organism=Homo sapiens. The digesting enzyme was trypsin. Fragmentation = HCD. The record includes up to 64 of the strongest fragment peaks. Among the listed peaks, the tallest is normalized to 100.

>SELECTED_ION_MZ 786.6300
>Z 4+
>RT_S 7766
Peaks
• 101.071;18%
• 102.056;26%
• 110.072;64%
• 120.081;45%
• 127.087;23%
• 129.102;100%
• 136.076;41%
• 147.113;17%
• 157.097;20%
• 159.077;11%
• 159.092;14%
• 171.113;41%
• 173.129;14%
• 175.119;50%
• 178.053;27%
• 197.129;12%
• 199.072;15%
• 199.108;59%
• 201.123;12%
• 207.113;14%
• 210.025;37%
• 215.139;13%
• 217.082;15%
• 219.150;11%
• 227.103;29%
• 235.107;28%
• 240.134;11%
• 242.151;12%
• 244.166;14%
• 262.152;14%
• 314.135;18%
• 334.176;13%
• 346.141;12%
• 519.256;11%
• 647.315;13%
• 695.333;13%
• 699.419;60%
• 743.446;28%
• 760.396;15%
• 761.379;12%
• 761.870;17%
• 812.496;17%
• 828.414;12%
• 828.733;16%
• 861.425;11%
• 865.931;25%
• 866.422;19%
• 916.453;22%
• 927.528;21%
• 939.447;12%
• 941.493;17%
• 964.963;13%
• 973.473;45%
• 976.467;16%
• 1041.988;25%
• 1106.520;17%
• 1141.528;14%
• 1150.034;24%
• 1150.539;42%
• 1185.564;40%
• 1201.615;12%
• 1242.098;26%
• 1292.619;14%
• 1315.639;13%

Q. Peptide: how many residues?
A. A total of 27 residues.

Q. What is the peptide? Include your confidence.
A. TPESFVLASEHNTPVRSEWSELQSQER
Estimated confidence: confident

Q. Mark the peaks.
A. 101.071 = immonium Q; 102.056 = immonium E; 110.072 = immonium H; 120.081 = immonium F; 159.077 = int. AS; 159.092 = immonium W; 171.113 = a2; 175.119 = y1; 197.129 = int. PV; 199.072 = int. ES-H2O; 199.108 = b2; 207.113 = int. SF-CO; 217.082 = int. ES; 227.103 = int. PE; 235.107 = int. SF; 242.151 = int. LQ; 314.135 = int. PES; 334.176 = int. SFV; 519.256 = y4; 647.315 = y5; 760.396 = y6; 828.414 = y21^3; 861.425 = y22^3; 865.931 = y14^2; 916.453 = y15^2; 939.447 = y24^3; 964.963 = y16-NH3^2; 973.473 = y16^2; 976.467 = y8; 1041.988 = y17^2; 1106.520 = y18^2; 1141.528 = y19-NH3^2; 1150.034 = y19^2; 1150.539 = y19^2 M+1; 1185.564 = y20^2; 1242.098 = y21^2

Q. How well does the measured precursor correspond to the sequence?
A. Using the theoretical m/z of 786.6312, one obtains an error of -1.5 ppm.

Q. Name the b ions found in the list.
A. b2.